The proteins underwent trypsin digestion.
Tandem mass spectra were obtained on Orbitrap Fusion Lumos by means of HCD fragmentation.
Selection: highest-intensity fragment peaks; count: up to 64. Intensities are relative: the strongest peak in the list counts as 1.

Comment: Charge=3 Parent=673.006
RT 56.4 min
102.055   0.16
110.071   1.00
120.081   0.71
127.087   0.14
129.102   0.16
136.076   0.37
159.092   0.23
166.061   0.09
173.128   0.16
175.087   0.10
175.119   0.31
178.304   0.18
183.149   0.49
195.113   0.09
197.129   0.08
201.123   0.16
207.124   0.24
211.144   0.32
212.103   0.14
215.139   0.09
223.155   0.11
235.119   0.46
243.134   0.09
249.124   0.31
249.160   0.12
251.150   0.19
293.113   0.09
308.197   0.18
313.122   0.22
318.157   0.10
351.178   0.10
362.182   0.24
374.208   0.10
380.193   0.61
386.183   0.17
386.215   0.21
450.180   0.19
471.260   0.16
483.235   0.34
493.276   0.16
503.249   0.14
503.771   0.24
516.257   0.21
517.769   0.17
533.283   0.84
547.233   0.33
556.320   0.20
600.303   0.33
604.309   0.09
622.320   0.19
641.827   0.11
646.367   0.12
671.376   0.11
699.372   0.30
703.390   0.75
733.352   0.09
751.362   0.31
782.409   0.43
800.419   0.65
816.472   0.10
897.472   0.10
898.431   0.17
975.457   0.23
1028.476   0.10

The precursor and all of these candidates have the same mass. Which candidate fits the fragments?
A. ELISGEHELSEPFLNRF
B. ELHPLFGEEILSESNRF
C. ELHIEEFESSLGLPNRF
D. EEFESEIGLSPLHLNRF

C, that is, ELHIEEFESSLGLPNRF. Matching the b and y ions to the spectrum gives 1 for A, 2 for B, 10 for C and 0 for D.

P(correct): 99%
Fragment assignments: 102.055 is a1, 110.071 is immonium H, 120.081 is immonium F, 215.139 is a2, 243.134 is b2, 362.182 is b3-H2O, 380.193 is b3, 493.276 is b4, 516.257 is y4-NH3, 533.283 is y4, 604.309 is b5-H2O, 622.320 is b5, 646.367 is y5, 703.390 is y6, 733.352 is b6-H2O, 751.362 is b6, 816.472 is y7, 898.431 is b7